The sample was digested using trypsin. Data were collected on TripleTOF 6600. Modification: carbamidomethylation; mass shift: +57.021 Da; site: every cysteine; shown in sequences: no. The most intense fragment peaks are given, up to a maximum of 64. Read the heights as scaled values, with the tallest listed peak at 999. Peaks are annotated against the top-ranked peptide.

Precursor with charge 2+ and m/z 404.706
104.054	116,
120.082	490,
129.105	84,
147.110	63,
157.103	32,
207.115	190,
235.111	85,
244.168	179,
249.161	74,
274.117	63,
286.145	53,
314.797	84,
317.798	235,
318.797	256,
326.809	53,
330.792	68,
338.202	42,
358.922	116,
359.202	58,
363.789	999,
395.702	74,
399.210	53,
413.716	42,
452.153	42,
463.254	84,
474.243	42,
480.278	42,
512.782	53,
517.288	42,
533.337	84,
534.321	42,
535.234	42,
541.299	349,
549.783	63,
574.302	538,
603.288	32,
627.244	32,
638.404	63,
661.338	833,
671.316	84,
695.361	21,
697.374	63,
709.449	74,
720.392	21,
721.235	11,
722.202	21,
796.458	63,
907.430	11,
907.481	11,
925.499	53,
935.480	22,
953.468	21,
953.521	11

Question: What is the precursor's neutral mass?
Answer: (m/z − 1.00728) × 2 = 807.397 Da.

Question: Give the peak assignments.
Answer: y2+ 244.168; y4+ 517.288; y5+ 574.302; y6+ 661.338; b2+ 235.111; b4+ 452.153; y1-H2O+ 129.105; b3-H2O+ 274.117; a2+ 207.115; prec-H2O++ 395.702; imm(F) 120.082

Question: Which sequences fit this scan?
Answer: FSGCIPK
ID confidence: confident

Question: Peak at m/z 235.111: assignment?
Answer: The m/z 235.111 peak is b2+, meaning the first 2 residues (FS), charge 1+.

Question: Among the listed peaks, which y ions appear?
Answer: y2, y4, y5 and y6.